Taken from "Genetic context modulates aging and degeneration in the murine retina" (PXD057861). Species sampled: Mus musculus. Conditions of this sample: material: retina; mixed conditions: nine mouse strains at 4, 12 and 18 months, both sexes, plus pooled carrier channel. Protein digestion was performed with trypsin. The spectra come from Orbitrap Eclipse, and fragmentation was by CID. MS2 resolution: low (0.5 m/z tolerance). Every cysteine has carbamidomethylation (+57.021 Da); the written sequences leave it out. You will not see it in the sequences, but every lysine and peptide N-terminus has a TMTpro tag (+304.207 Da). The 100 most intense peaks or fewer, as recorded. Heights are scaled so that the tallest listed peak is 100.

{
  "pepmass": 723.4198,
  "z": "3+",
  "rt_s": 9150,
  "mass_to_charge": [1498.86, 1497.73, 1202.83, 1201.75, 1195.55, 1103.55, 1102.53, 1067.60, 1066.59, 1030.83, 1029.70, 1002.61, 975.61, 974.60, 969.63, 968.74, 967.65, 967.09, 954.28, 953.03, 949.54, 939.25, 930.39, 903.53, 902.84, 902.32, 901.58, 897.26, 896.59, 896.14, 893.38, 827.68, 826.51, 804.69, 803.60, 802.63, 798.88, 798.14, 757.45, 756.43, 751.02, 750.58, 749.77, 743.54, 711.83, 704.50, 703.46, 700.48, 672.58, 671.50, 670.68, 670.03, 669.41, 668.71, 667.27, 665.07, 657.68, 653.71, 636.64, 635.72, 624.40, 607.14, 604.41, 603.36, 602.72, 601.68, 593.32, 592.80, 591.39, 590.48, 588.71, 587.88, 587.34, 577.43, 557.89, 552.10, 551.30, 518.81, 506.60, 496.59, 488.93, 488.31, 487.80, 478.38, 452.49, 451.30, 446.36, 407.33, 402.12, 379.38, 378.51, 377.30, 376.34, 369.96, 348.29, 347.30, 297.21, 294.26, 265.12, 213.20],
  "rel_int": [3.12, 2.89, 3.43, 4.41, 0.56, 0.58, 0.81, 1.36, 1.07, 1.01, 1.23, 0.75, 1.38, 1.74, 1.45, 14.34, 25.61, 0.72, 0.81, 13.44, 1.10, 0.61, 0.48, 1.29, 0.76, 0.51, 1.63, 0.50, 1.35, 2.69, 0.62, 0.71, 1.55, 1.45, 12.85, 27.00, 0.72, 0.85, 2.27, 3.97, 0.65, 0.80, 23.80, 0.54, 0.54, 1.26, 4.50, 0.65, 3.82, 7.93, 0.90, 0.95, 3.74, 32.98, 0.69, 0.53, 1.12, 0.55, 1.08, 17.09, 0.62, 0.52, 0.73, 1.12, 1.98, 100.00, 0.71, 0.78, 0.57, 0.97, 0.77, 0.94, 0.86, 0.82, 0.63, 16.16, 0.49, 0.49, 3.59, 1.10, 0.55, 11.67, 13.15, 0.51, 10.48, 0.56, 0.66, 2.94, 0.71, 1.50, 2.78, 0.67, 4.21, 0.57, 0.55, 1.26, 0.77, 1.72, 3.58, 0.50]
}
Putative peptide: APPSVFAQVPQAPPVLVF 90%
Modified residues: only the fixed ones; Precursor error: +0.4 ppm; Explained intensity: 65%; Source protein: Aspartate aminotransferase, cytoplasmic (Got1, P05201); Position in protein: 2-19; Organism: Mus musculus; Precursor neutral mass: 2167.238 Da; Residues the ladder does not order: P2-V5, P10-A12, P13-V15
Interpreted peaks: y2 (265.12) | b1 (376.34) | b1 isotope (377.30) | b6++ (452.49) | b7++ (487.80) | b8++ (552.10) | b9++ (601.68) | b17+++ (668.71) | y6 (671.50) | y6 isotope (672.58) | b12++ (749.77) | b5 (756.43) | b5 isotope (757.45) | b15++ (896.14) | b16++ (953.03) | y9 (967.65) | y9 isotope (968.74) | b9 (1201.75) | b9 isotope (1202.83)